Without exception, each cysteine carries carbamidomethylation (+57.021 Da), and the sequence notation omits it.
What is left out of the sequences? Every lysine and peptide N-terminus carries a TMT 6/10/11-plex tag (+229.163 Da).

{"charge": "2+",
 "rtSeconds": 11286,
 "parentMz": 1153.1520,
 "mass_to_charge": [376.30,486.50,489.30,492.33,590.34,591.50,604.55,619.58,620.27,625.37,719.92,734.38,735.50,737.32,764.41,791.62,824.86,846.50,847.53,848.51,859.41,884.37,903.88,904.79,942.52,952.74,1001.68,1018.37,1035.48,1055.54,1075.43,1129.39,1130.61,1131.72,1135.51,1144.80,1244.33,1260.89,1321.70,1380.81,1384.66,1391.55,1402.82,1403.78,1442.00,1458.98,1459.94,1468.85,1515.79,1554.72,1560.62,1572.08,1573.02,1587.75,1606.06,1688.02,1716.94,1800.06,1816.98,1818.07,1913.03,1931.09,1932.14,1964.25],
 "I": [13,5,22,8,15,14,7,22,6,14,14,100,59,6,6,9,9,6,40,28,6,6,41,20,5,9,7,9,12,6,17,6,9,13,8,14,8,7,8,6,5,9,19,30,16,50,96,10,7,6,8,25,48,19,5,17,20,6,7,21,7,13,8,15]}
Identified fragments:
376.30 → y(1) +K
489.30 → y(2) +L
590.34 → y(3) +T
903.88 → y(6) +LAE
1260.89 → y(9) +LED
1458.98 → y(11) +PT
1572.08 → y(12) +I
619.58 → b(3) +IFE
734.38 → b(4) +D
847.53 → b(5) +I
1402.82 → b(10)
1515.79 → b(11) +L
1816.98 → b(14) +AET
1001.68 → y(7)-NH3
1442.00 → y(11)-NH3
1384.66 → b(10)-H2O
1800.06 → b(14)-NH3
1913.03 → b(15)-NH3
1688.02 → a(13)
1130.61 → y(8)-NH3 or a(8)
735.50 → b(4) iso1
848.51 → b(5) iso1
904.79 → y(6) iso1
Candidate: IFEDIPTLEDLAETLK
Reliability: 0.99
Next best: n/a
Mods: only the fixed ones | Theoretical neutral mass: 2304.2870 Da | Mass error: +1.1 ppm | Explained intensity: 50% | Cleavages seen: 9 of 15 | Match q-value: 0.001 | Protein match: Gamma-interferon-inducible protein 16 (IFI16, Q16666) | Protein positions: 68-83 | Taxon: Homo sapiens

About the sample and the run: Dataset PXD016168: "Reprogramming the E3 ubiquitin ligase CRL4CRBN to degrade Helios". Sampled organism(s): Homo sapiens. Recorded for this sample: run type: fraction series; strain: Jurkat; material: cells; health: T-cell acute lymphoblastic leukemia cell line; time: 4 hours; tmt channels: vehicle (DMSO) x3, ALV1 1 µM, ALV2 1 µM; fraction: 17. The enzyme used for digestion was trypsin. The mass spectrometer used was Orbitrap Fusion Lumos, with CID as the fragmentation method. Low-resolution MS/MS; allow 0.5 m/z on fragment masses.